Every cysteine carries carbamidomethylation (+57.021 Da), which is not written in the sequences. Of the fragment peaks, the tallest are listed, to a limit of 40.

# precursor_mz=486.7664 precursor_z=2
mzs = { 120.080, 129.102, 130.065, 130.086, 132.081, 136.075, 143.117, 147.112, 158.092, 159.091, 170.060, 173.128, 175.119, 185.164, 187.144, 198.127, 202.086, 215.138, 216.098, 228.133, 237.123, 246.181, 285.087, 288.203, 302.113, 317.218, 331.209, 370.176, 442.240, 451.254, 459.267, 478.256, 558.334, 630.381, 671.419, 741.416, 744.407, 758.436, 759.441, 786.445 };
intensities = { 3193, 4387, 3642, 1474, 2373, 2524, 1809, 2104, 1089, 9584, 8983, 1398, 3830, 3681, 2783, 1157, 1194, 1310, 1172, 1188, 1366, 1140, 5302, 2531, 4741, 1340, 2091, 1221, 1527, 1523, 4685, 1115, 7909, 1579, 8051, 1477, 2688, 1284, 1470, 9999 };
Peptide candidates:
  WDIVQGVR [0.99]
Modifications: none; Error: -0.6 ppm; Matched intensity: 46%; Bonds covered: 6 of 7; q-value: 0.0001
Annotated peaks: [(175.119, "y1"), (331.209, "y3"), (459.267, "y4"), (558.334, "y5"), (671.419, "y6"), (786.445, "y7"), (302.113, "b2"), (158.092, "y1-NH3"), (442.240, "y4-NH3"), (478.256, "parent-NH3++"), (228.133, "int. VQ"), (159.091, "immonium W")]

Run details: Digestion enzyme: trypsin. Acquisition: HCD on Q Exactive.